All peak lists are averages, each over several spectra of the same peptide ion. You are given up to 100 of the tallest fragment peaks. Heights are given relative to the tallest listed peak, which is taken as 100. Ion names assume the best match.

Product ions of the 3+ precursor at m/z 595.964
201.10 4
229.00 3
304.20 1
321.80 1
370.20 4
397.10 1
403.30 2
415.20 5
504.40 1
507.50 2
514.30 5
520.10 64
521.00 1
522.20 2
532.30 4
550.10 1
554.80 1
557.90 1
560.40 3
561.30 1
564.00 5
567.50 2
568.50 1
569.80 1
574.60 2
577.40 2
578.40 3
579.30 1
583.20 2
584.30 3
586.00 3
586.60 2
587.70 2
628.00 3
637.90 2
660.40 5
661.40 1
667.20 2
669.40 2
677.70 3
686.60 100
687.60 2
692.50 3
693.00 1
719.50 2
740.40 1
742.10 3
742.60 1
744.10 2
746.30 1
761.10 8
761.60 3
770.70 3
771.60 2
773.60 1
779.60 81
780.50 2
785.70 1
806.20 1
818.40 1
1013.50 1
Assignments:
y11++ 686.60
y12++ 779.60
y12+++ 520.10
b9++ 564.00
b3 415.20
y5 660.40
a2 201.10
y4 532.30
b2 229.00
b11++ 692.50
b10++ 628.00
y9-H2O++ 578.40
b12++ 742.10
y5 iso1 661.40
Best hit: DIWPTRDEIQEVER
Certainty: 99%
Formula: C77H120N22O27
Cleavages seen: 6 of 13
Species: Rattus norvegicus
Order not fixed by the main ion series: D1-I2, P4-I9, E13-R14

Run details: The sample was sourced from Rattus norvegicus. Precursor fragmentation: CID. Fragments were measured at unit resolution, so match them within 0.5 m/z.